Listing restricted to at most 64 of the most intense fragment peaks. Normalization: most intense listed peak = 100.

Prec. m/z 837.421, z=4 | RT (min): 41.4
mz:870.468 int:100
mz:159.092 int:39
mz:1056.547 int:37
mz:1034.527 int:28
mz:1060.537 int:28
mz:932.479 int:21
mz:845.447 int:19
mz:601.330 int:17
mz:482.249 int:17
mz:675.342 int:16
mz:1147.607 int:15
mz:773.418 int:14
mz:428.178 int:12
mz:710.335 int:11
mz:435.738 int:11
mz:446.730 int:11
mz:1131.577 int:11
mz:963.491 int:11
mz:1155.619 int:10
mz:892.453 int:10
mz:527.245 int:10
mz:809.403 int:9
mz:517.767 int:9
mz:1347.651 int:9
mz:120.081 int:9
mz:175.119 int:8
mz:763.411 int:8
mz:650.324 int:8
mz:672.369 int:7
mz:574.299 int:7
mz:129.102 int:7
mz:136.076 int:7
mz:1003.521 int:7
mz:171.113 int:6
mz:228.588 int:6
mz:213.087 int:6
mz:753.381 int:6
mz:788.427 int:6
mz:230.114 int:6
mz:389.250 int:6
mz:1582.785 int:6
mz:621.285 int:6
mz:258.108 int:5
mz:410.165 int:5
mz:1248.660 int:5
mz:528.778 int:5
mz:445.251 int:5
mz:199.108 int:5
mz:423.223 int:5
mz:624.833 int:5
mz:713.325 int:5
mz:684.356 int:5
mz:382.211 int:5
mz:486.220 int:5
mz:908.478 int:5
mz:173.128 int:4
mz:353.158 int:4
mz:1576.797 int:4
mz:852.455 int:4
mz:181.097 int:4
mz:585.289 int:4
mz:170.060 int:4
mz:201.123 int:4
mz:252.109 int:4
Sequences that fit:
- HNTPSLLEAALTQEASTPDSQVWPTAPDITR, 99%
Chemical formula: C145H228N40O51 | Matched intensity: 69% | Bond coverage: 20 of 30 | Source protein: Enhancer of mRNA-decapping protein 4 (EDC4, Q6P2E9) | Protein positions: 805-835 | Precursor neutral mass: 3345.655 Da
Matched peaks: 159.092 immonium W | 171.113 int TP-CO | 173.128 int SL-CO | 175.119 y1 | 181.097 int TP-H2O | 199.108 int TP | 201.123 int SL | 213.087 int PD | 230.114 int TQ | 252.109 b2 | 258.108 int QE | 353.158 b3 | 382.211 b7++ | 389.250 y3 | 428.178 int PDSQ | 435.738 y8++ | 446.730 b8++ | 482.249 b9++ | 517.767 b10++ | 527.245 int PDSQV | 528.778 y9++ | 601.330 y5 | 624.833 b12++ | 650.324 b6 | 672.369 y6 | 713.325 int PDSQVW | 753.381 b14++ | 763.411 b7 | 773.418 y7 | 852.455 y8-H2O | 870.468 y8 | 892.453 b8 | 963.491 b9 | 1034.527 b10 | 1056.547 y9 | 1147.607 b11 | 1155.619 y10 | 1248.660 b12 | 1576.797 b15 | 1582.785 y14

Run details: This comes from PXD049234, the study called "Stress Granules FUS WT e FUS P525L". Species of origin: Homo sapiens. Recorded for this sample: material: stress granule immunoprecipitate; genotype: FUS wild type; treatment: anti-GFP pull-down (GFP-G3BP1); stress: sodium arsenite 0.5 mM. Digestion of the proteins employed trypsin. Fragmentation: HCD; instrument: Orbitrap Exploris 480.